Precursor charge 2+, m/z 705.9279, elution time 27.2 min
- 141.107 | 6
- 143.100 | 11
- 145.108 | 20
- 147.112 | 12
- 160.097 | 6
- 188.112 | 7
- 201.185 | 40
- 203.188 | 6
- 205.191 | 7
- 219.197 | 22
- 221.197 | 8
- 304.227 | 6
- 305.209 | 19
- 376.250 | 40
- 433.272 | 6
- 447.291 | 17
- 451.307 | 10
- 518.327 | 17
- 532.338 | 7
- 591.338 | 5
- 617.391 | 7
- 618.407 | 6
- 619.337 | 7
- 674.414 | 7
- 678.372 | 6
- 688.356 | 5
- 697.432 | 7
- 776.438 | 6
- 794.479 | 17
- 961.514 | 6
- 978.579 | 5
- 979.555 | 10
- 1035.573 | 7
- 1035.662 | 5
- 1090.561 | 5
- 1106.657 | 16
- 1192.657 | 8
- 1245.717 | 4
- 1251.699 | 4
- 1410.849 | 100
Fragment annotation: 794.479 y5+, 376.250 b1+, 447.291 b2+, 518.327 b3+, 617.391 b4+, 674.414 b5+, 1410.849 prec+
Peptide: (+304.21)-AAAVGTANK(+304.21)
P(correct): 0.99
Alternative assignments: nothing close
Modifications: an iTRAQ 8-plex tag on the N-terminus and an iTRAQ 8-plex tag on K9; Chemical formula: C47[13C]14H107N17[15N]2O18; Precursor mass error: -2.8 ppm; Explained intensity: 40%; Bonds covered: 5 of 8; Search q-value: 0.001; Source protein: Vinculin (VCL, P18206); Residues: 647-655; Species: Homo sapiens; Measured neutral mass: 1409.841 Da

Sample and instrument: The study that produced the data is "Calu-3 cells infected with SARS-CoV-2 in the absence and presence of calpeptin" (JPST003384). The specimen is from Homo sapiens. Experimental condition: strain: Calu-3; material: cells. Digestion enzyme: trypsin. Measurements were performed with TripleTOF 5600 as the instrument.